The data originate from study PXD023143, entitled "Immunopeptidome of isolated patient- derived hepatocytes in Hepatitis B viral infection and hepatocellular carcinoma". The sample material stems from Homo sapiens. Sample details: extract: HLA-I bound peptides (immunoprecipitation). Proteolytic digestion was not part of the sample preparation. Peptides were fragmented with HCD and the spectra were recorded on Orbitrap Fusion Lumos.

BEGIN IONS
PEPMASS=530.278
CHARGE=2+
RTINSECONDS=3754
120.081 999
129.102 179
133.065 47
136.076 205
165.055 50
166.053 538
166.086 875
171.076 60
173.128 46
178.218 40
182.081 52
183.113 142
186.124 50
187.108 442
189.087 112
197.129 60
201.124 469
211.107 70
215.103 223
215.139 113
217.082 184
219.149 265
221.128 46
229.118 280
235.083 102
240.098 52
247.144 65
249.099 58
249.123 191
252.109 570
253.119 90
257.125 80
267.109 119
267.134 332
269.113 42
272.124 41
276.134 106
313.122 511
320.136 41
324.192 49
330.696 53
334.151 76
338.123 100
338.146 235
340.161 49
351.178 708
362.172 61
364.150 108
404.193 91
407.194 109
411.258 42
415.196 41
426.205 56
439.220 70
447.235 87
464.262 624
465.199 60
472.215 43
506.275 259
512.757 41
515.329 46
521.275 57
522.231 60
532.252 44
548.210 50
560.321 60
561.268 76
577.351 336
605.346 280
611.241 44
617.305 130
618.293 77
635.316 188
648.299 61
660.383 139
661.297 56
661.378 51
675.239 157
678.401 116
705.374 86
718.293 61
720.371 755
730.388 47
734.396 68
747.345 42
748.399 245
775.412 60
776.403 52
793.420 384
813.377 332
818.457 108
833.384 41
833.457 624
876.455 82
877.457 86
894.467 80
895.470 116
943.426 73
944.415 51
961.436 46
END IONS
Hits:
- NHVILTDTF (99%)
Intensity explained: 37%
Neutral mass: 1058.541 Da
Residues the ladder does not order: N1-H2, T6-D7
Interpreted peaks: 120.081 [imm. F] | 166.086 [y1+] | 235.083 [b2-NH3+] | 249.123 [y2-H2O+] | 252.109 [b2+] | 267.134 [y2+] | 330.696 [b6-H2O++] | 334.151 [b3-NH3+] | 351.178 [b3+] | 364.150 [y3-H2O+] | 439.220 [b8-NH3++] | 447.235 [b4-NH3+] | 464.262 [b4+] | 465.199 [y4-H2O+] | 521.275 [precursor-H2O++] | 560.321 [b5-NH3+] | 577.351 [b5+] | 660.383 [b6-H2O+] | 775.412 [b7-H2O+] | 793.420 [b7+] | 876.455 [b8-H2O+] | 877.457 [b8-H2O+ 13C] | 894.467 [b8+]
Another precursor seems to contribute: EHAPSIIFM(ox), charge 2, m/z 530.76; its peaks: 166.053 [y1+] | 267.109 [b2+] | 313.122 [y2+] | 338.146 [b3+] | 426.205 [y3+] | 522.231 [b5+] | 635.316 [b6+] | 748.399 [b7+] | 895.470 [b8+]